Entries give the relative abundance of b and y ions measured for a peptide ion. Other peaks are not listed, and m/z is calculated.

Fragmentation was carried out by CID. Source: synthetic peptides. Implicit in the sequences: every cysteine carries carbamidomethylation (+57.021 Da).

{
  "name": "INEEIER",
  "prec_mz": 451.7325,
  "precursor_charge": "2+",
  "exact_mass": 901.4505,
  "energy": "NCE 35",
  "peaks": [[175.119, 8, "y1"], [228.134, 35, "b2"], [273.648, 1, "y4++"], [304.162, 17, "y2"], [338.169, 1, "y5++"], [357.177, 13, "b3"], [395.190, 5, "y6++"], [417.246, 28, "y3"], [486.219, 6, "b4"], [546.288, 25, "y4"], [599.304, 4, "b5"], [675.331, 100, "y5"], [728.346, 3, "b6"], [789.374, 27, "y6"]]
}

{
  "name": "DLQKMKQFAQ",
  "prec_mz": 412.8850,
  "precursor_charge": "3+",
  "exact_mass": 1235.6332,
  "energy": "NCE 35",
  "peaks": [[147.076, 30, "y1"], [218.114, 4, "y2"], [229.118, 32, "b2"], [243.140, 2, "b4++"], [308.660, 1, "b5++"], [311.171, 2, "y5++"], [357.177, 12, "b3"], [372.707, 4, "b6++"], [376.692, 4, "y6++"], [436.737, 2, "b7++"], [440.739, 15, "y7++"], [485.272, 3, "b4"], [493.241, 4, "y4"], [504.768, 100, "y8++"], [510.271, 26, "b8++"], [545.789, 94, "b9++"], [561.310, 4, "y9++"], [616.312, 5, "b5"], [621.336, 3, "y5"], [744.407, 1, "b6"], [752.376, 1, "y6"], [872.466, 1, "b7"], [880.471, 1, "y7"]]
}

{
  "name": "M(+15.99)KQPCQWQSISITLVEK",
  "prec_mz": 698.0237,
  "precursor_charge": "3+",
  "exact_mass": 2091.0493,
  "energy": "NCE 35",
  "peaks": [[251.128, 1, "b4++"], [276.138, 13, "b2"], [276.155, 13, "y2"], [295.181, 1, "y5++"], [331.143, 2, "b5++"], [351.723, 1, "y6++"], [375.224, 8, "y3"], [395.173, 4, "b6++"], [395.239, 4, "y7++"], [404.196, 17, "b3"], [451.781, 2, "y8++"], [488.212, 33, "b7++"], [488.308, 33, "y4"], [495.298, 4, "y9++"], [501.249, 1, "b4"], [552.242, 62, "b8++"], [559.327, 11, "y10++"], [589.356, 29, "y5"], [595.758, 32, "b9++"], [652.300, 54, "b10++"], [652.366, 54, "y11++"], [661.280, 19, "b5"], [702.440, 8, "y6"], [716.396, 6, "y12++"], [752.358, 11, "b12++"], [789.338, 100, "b6"], [789.472, 100, "y7"], [796.411, 7, "y13++"], [844.937, 54, "y14++"], [859.424, 9, "b14++"], [902.556, 32, "y8"], [908.958, 17, "b15++"], [908.967, 17, "y15++"], [973.014, 8, "y16++"], [973.479, 15, "b16++"], [975.418, 17, "b7"], [989.588, 74, "y9"], [1103.476, 3, "b8"], [1117.646, 19, "y10"], [1190.508, 1, "b9"], [1303.592, 5, "b10"], [1303.726, 5, "y11"], [1431.784, 1, "y12"], [1503.708, 1, "b12"], [1591.815, 1, "y13"]]
}

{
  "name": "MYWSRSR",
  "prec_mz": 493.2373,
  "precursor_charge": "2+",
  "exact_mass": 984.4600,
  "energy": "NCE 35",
  "peaks": [[175.119, 74, "y1"], [253.146, 6, "y4++"], [262.151, 31, "y2"], [295.111, 24, "b2"], [346.185, 39, "y5++"], [362.665, 14, "b5++"], [418.252, 26, "y3"], [427.717, 69, "y6++"], [481.190, 100, "b3"], [505.284, 23, "y4"], [691.363, 34, "y5"], [724.324, 32, "b5"], [811.356, 38, "b6"], [854.427, 8, "y6"]]
}

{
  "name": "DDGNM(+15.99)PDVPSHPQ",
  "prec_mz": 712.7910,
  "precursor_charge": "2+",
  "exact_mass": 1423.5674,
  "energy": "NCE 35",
  "peaks": [[231.061, 1, "b2"], [244.129, 2, "y2"], [288.083, 1, "b3"], [381.188, 1, "y3"], [390.188, 1, "y7++"], [402.126, 2, "b4"], [438.714, 1, "y8++"], [468.220, 2, "y4"], [512.232, 2, "y9++"], [549.161, 26, "b5"], [565.273, 100, "y5"], [569.253, 2, "y10++"], [591.230, 1, "b11++"], [597.764, 6, "y11++"], [639.756, 1, "b12++"], [646.214, 1, "b6"], [655.278, 2, "y12++"], [664.341, 6, "y6"], [761.241, 4, "b7"], [779.368, 3, "y7"], [860.309, 43, "b8"], [876.421, 64, "y8"], [957.362, 1, "b9"], [1023.456, 4, "y9"], [1044.394, 1, "b10"], [1137.499, 1, "y10"], [1181.453, 2, "b11"], [1194.521, 1, "y11"], [1278.505, 1, "b12"]]
}

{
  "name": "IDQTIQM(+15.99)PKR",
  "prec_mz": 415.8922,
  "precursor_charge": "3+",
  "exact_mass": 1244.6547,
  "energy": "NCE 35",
  "peaks": [[152.111, 1, "y2++"], [175.119, 7, "y1"], [200.637, 2, "y3++"], [229.118, 43, "b2"], [274.155, 5, "y4++"], [303.214, 1, "y2"], [338.184, 20, "y5++"], [357.177, 14, "b3"], [394.726, 62, "y6++"], [400.267, 9, "y3"], [445.250, 91, "y7++"], [458.225, 7, "b4"], [509.279, 100, "y8++"], [536.279, 5, "b9++"], [547.302, 1, "y4"], [566.793, 84, "y9++"], [571.309, 7, "b5"], [675.361, 2, "y5"], [699.367, 1, "b6"], [788.445, 1, "y6"], [889.492, 1, "y7"]]
}

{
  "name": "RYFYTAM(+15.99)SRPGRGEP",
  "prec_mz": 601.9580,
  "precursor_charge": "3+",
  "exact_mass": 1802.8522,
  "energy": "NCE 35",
  "peaks": [[245.113, 1, "y2"], [258.132, 2, "y5++"], [302.135, 1, "y3"], [306.659, 11, "y6++"], [320.172, 4, "b2"], [366.179, 2, "b5++"], [384.709, 13, "y7++"], [401.698, 5, "b6++"], [428.225, 22, "y8++"], [458.236, 4, "y4"], [467.240, 13, "b3"], [475.215, 8, "b7++"], [501.743, 44, "y9++"], [515.257, 9, "y5"], [518.732, 1, "b8++"], [537.261, 8, "y10++"], [587.785, 36, "y11++"], [596.782, 2, "b9++"], [612.310, 81, "y6"], [630.303, 16, "b4"], [645.308, 3, "b10++"], [669.317, 8, "y12++"], [673.819, 5, "b11++"], [731.351, 23, "b5"], [742.851, 30, "y13++"], [768.411, 2, "y7"], [780.380, 2, "b13++"], [802.388, 34, "b6"], [824.383, 100, "y14++"], [844.902, 1, "b14++"], [855.443, 3, "y8"], [949.424, 9, "b7"], [1036.456, 4, "b8"], [1073.516, 1, "y10"], [1174.563, 1, "y11"], [1289.609, 1, "b10"]]
}

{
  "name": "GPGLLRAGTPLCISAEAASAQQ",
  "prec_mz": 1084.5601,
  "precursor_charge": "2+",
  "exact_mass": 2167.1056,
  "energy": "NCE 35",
  "peaks": [[325.187, 1, "b4"], [346.172, 2, "y3"], [433.204, 6, "y4"], [438.271, 4, "b5"], [504.241, 5, "y5"], [517.311, 13, "b11++"], [575.278, 7, "y6"], [594.372, 24, "b6"], [597.327, 2, "b12++"], [653.869, 5, "b13++"], [665.409, 13, "b7"], [697.385, 4, "b14++"], [704.321, 7, "y7"], [722.431, 8, "b8"], [775.358, 8, "y8"], [797.424, 5, "b16++"], [823.478, 61, "b9"], [832.943, 18, "b17++"], [862.390, 16, "y9"], [868.462, 18, "b18++"], [911.978, 23, "b19++"], [920.531, 10, "b10"], [922.470, 15, "y18++"], [947.496, 11, "b20++"], [975.474, 15, "y10"], [979.012, 18, "y19++"], [1007.523, 10, "y20++"], [1011.525, 100, "b21++"], [1033.615, 30, "b11"], [1056.049, 9, "y21++"], [1135.505, 22, "y11"], [1193.646, 9, "b12"], [1248.589, 18, "y12"], [1306.730, 45, "b13"], [1345.642, 27, "y13"], [1393.762, 7, "b14"], [1446.689, 11, "y14"], [1464.799, 15, "b15"], [1503.711, 7, "y15"], [1574.748, 5, "y16"], [1593.842, 24, "b16"], [1664.879, 19, "b17"], [1730.849, 7, "y17"], [1735.916, 26, "b18"], [1893.985, 14, "b20"], [1957.017, 1, "y19"]]
}

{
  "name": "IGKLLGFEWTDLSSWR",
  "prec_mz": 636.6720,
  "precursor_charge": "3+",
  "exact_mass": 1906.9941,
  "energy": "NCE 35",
  "peaks": [[181.103, 1, "y2++"], [263.192, 1, "b5++"], [268.135, 1, "y4++"], [299.208, 5, "b3"], [324.677, 1, "y5++"], [361.198, 13, "y2"], [365.237, 1, "b7++"], [382.190, 1, "y6++"], [412.292, 8, "b4"], [429.758, 11, "b8++"], [432.714, 6, "y7++"], [448.230, 44, "y3"], [522.797, 26, "b9++"], [525.376, 60, "b5"], [525.754, 60, "y8++"], [535.262, 100, "y4"], [573.321, 27, "b10++"], [582.397, 7, "b6"], [590.275, 8, "y9++"], [630.835, 22, "b11++"], [648.346, 43, "y5"], [687.377, 27, "b12++"], [692.320, 15, "y11++"], [729.466, 26, "b7"], [730.893, 23, "b13++"], [748.862, 5, "y12++"], [763.373, 74, "y6"], [774.409, 6, "b14++"], [805.404, 4, "y13++"], [858.508, 36, "b8"], [864.421, 47, "y7"], [867.448, 2, "b15++"], [869.452, 5, "y14++"], [897.962, 7, "y15++"], [1044.588, 11, "b9"], [1050.500, 14, "y8"], [1145.635, 3, "b10"], [1179.543, 2, "y9"], [1260.662, 4, "b11"], [1326.611, 1, "y10"], [1373.746, 1, "b12"], [1383.633, 1, "y11"]]
}

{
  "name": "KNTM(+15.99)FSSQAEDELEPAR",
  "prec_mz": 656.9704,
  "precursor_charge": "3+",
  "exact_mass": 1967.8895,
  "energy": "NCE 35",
  "peaks": [[243.145, 1, "b2"], [246.118, 1, "b4++"], [246.156, 1, "y2"], [293.171, 1, "y5++"], [343.209, 63, "y3"], [344.193, 10, "b3"], [363.168, 2, "b6++"], [415.206, 4, "y7++"], [470.713, 4, "b8++"], [472.251, 66, "y4"], [479.727, 4, "y8++"], [491.228, 4, "b4"], [506.232, 14, "b9++"], [515.246, 22, "y9++"], [570.753, 25, "b10++"], [579.275, 6, "y10++"], [585.336, 39, "y5"], [622.791, 2, "y11++"], [628.267, 23, "b11++"], [638.297, 15, "b5"], [666.307, 1, "y12++"], [692.788, 51, "b12++"], [714.378, 13, "y6"], [725.329, 9, "b6"], [749.330, 68, "b13++"], [812.361, 6, "b7"], [813.851, 100, "b14++"], [829.405, 26, "y7"], [862.378, 6, "b15++"], [863.883, 3, "y15++"], [897.896, 11, "b16++"], [940.419, 10, "b8"], [958.448, 11, "y8"], [1011.456, 6, "b9"], [1029.485, 7, "y9"], [1140.499, 3, "b10"], [1157.543, 1, "y10"], [1244.575, 1, "y11"], [1255.526, 1, "b11"], [1331.607, 1, "y12"], [1384.568, 1, "b12"]]
}

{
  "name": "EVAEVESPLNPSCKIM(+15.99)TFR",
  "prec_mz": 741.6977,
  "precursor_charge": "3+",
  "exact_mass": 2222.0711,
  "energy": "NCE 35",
  "peaks": [[212.121, 1, "y3++"], [229.118, 2, "b2"], [300.155, 6, "b3"], [322.187, 1, "y2"], [342.181, 3, "y5++"], [406.228, 2, "y6++"], [423.235, 1, "y3"], [429.198, 9, "b4"], [486.244, 3, "y7++"], [528.266, 6, "b5"], [570.270, 4, "y4"], [578.286, 22, "y9++"], [635.308, 15, "y10++"], [657.309, 10, "b6"], [683.354, 7, "y5"], [744.341, 1, "b7"], [783.892, 63, "y13++"], [811.449, 2, "y6"], [841.394, 2, "b8"], [848.413, 100, "y14++"], [897.948, 73, "y15++"], [951.453, 2, "b17++"], [954.478, 5, "b9"], [962.469, 14, "y16++"], [971.480, 2, "y7"], [997.987, 47, "y17++"], [1047.522, 18, "y18++"], [1058.512, 2, "y8"], [1068.521, 6, "b10"], [1155.565, 6, "y9"], [1165.573, 1, "b11"], [1252.606, 2, "b12"], [1269.608, 2, "y10"]]
}